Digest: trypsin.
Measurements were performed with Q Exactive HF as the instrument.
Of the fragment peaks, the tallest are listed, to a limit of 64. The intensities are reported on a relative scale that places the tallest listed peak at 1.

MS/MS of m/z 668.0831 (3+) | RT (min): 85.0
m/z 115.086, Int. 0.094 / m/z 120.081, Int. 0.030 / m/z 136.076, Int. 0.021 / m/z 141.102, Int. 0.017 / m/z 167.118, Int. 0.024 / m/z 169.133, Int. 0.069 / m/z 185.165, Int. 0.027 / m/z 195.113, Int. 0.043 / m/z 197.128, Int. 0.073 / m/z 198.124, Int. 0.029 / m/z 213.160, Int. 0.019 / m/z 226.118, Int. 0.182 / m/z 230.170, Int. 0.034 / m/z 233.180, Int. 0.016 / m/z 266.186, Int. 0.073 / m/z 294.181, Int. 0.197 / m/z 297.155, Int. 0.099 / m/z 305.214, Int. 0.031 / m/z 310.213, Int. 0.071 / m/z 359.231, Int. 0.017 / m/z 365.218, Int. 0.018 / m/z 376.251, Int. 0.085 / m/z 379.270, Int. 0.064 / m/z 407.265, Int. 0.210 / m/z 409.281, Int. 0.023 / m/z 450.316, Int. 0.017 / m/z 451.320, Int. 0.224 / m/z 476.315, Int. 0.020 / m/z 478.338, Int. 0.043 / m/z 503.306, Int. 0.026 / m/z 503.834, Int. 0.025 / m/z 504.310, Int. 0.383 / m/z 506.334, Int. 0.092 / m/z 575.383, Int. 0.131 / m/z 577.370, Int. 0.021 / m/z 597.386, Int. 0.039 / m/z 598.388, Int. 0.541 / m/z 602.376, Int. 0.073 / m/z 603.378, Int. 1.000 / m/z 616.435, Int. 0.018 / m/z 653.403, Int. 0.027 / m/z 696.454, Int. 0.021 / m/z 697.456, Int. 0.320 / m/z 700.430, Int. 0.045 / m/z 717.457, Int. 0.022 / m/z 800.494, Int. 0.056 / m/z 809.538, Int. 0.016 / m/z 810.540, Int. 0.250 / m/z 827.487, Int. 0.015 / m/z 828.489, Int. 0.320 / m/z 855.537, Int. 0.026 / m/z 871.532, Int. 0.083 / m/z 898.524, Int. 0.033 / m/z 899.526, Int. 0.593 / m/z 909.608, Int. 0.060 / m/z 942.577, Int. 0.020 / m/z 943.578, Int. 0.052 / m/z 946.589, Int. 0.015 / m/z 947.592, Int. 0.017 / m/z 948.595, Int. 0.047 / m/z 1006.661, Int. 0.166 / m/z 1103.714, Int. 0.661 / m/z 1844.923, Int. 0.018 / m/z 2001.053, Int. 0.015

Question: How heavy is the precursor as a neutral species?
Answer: Take the m/z, subtract 1.00728, multiply what remains by 3, and you get 2001.227 Da.

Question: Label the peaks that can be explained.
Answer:
m/z 451.320: y1
m/z 598.388: y2
m/z 697.456: y3
m/z 810.540: y4
m/z 909.608: y5
m/z 1006.661: y6
m/z 503.834: y6(2+)
m/z 1103.714: y7
m/z 376.251: b1
m/z 504.310: b2
m/z 603.378: b3
m/z 700.430: b4
m/z 828.489: b5
m/z 899.526: b6
m/z 476.315: a2
m/z 575.383: a3
m/z 800.494: a5
m/z 871.532: a6
m/z 167.118: internal-PP-CO
m/z 169.133: internal-VP-CO
m/z 185.165: internal-VL-CO
m/z 195.113: internal-PP
m/z 197.128: internal-VP
m/z 198.124: internal-PQ-CO
m/z 213.160: internal-VL
m/z 226.118: internal-PQ
m/z 294.181: internal-PPV
m/z 297.155: internal-PQA
m/z 310.213: internal-PVL
m/z 365.218: internal-APPV
m/z 407.265: internal-PPVL
m/z 409.281: internal-PVLV
m/z 506.334: internal-PPVLV
m/z 653.403: internal-PPVLVF
m/z 120.081: imm(F)
m/z 305.214: cleaved tag

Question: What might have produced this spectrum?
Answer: [TMTpro]-AQVPQAPPVLVFK[TMTpro] (prob. 99%)

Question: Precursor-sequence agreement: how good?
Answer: We calculate m/z 668.0830, so the error is +0.1 ppm.